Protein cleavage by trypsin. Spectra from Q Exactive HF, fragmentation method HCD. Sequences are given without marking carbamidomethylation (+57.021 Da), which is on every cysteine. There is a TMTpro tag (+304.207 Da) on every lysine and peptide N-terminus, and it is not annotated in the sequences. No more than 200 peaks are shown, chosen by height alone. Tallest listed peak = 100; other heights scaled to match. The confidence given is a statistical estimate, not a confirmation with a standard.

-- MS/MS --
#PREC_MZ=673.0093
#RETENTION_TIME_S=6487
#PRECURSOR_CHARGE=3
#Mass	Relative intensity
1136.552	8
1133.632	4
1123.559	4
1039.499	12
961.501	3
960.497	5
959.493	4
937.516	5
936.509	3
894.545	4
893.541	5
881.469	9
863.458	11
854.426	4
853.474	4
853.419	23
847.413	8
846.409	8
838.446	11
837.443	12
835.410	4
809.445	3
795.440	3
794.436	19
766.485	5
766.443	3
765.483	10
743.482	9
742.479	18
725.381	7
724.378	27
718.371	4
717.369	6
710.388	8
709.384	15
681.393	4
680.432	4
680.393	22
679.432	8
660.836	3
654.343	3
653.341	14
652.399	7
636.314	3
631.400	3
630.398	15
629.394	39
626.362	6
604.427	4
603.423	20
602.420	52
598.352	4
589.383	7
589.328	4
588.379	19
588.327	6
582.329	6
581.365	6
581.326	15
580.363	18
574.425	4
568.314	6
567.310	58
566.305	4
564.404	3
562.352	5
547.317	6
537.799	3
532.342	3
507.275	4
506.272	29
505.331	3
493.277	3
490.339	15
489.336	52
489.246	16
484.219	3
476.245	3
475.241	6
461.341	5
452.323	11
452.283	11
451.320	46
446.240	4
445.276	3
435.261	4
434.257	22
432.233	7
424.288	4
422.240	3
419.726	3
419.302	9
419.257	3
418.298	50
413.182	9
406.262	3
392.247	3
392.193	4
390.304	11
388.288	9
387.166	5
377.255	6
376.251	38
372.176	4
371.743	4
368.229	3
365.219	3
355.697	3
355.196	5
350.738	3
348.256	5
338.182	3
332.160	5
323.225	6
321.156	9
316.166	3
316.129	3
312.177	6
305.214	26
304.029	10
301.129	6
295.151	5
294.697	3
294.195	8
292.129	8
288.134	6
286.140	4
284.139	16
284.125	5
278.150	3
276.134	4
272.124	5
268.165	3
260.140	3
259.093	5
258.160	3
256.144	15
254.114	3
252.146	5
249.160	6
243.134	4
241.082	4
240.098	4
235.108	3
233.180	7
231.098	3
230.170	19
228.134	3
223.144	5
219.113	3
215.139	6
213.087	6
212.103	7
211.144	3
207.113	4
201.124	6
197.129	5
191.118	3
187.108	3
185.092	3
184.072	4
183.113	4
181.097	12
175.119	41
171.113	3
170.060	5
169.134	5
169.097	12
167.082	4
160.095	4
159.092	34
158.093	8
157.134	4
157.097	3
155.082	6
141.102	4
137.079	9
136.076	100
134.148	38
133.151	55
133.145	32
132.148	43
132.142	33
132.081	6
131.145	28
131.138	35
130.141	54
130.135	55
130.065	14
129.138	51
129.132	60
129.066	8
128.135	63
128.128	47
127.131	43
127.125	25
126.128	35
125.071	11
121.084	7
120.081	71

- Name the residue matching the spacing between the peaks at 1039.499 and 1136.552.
  Measured gap 97.053 versus residue mass 97.053: a match to proline (P).

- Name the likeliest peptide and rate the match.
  {"FDLNSPWEAFPAYR": "99%"}

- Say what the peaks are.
  Imm-F (120.081), Imm-F iso1 (121.084), reporter ion (126.128), reporter ion (127.125), reporter ion (127.131), reporter ion (128.128), reporter ion (128.135), reporter ion (129.132), reporter ion (129.138), reporter ion (130.135), reporter ion (130.141), reporter ion (131.138), reporter ion (131.145), reporter ion (132.142), reporter ion (132.148), reporter ion (133.145), reporter ion (133.151), reporter ion (134.148), Imm-Y (136.076), Imm-Y iso1 (137.079), y1-NH3 (158.093), Imm-W (159.092), Imm-W iso1 (160.095), y1 (175.119), tag ion (305.214), int AFP (316.166), y2-NH3 (321.156), int PAY (332.160), y2 (338.182), int WEA (387.166), y3-NH3 (392.193), int PWE (413.182), a1 (424.288), b1 (452.283), int PWEA (484.219), y4-NH3 (489.246), y4 (506.272), y4 iso1 (507.275), b2 (567.310), b2 iso1 (568.314), y5-NH3 (636.314), a3 (652.399), y5 (653.341), y5 iso1 (654.343), b3 (680.393), b3 iso1 (681.393), y6 (724.378), y6 iso1 (725.381), a4 (766.443), b4 (794.436), b4 iso1 (795.440), y7-H2O (835.410), y7 (853.419), a5 (853.474), y7 iso1 (854.426), b5-H2O (863.458), b5 (881.469), y8 (1039.499), y9 (1136.552)
Another precursor seems to contribute: EFQQVLTWVEK, 3+, precursor 672.39. Ions: y1 (451.320), y2 (580.363), b2 (581.326), y3 (679.432), b3 (709.384), b4 (837.443), b5 (936.509)